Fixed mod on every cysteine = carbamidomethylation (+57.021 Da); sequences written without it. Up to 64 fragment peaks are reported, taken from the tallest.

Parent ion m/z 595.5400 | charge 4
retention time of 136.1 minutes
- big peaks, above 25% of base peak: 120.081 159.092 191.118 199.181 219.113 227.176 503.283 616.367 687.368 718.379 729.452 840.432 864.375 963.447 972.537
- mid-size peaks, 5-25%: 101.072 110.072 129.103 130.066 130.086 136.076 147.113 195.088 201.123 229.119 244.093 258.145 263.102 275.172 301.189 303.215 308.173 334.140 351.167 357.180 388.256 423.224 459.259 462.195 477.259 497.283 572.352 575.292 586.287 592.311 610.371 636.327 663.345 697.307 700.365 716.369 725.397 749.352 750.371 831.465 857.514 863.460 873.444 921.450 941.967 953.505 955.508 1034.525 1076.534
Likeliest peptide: GHLLSASDDHTVCLWDISAGPK
Estimated confidence: strong
Modified residues: only the fixed ones
Bond coverage: 9 of 21
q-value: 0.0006
Protein: Histone-binding protein RBBP7 (RBBP7, Q9I8G9)
Residues: 189-210
Taxon: Gallus gallus
Order not fixed by the main ion series: G1-H2, L4-C13, S18-A19, G20-P21
Fragment ions: {"110.072": "imm H", "129.103": "y(1)-H2O", "130.086": "y(1)-NH3", "147.113": "y(1)", "159.092": "imm W", "195.088": "b(2)", "301.189": "y(3)", "308.173": "b(3)", "459.259": "y(5)", "572.352": "y(6)", "687.368": "y(7)", "697.307": "b(13)++", "873.444": "y(8)"}
Probably co-isolated: AFDQLLDLQK (2+), giving b(2) 219.113, y(2) 275.172, b(3) 334.140, y(3) 388.256, y(4) 503.283, y(5) 616.367, y(6) 729.452, y(7) 857.514, y(8) 972.537

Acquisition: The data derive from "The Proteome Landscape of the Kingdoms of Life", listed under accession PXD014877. Recorded for this sample: organism: Gallus gallus; fraction: high-pH fraction 7. Protease: trypsin. Which instrument and fragmentation? Q Exactive and HCD.